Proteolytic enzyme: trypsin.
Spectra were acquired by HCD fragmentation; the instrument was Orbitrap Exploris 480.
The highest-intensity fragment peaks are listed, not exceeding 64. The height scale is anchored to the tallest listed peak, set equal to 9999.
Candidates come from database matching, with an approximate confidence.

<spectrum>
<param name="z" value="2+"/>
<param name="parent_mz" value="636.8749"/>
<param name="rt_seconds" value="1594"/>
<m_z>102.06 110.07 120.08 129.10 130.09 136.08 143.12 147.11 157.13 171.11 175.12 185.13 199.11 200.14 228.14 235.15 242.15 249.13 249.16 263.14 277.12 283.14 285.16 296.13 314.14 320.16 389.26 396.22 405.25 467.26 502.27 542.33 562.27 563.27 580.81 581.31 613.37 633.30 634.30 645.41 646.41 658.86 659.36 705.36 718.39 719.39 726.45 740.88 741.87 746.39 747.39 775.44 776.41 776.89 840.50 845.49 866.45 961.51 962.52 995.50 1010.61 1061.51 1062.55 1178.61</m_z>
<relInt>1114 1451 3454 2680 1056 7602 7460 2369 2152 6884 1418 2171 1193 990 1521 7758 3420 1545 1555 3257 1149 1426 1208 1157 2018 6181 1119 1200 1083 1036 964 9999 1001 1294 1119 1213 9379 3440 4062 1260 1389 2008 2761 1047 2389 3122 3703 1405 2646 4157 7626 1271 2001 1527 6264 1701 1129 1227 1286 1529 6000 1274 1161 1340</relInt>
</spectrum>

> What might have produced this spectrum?
VYGLNIAPANIK, confident

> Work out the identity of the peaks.
129.10 is y1-H2O; 130.09 is y1-NH3; 136.08 is imm. Y; 147.11 is y1; 235.15 is a2; 263.14 is b2; 283.14 is int. PAN; 285.16 is int. GLN; 320.16 is b3; 396.22 is int. NIAP; 542.33 is y5; 613.37 is y6; 726.45 is y7; 840.50 is y8; 1010.61 is y10

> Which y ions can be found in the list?
y1, y5, y6, y7, y8 and y10.

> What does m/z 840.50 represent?
Identity of m/z 840.50: y8 - the last 8 residues (NIAPANIK), charge 1+.

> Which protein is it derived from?
Glycine betaine/carnitine/choline-binding protein OpuCC (DEACI_1368, A0A8S0X4S2), residues 197 to 208.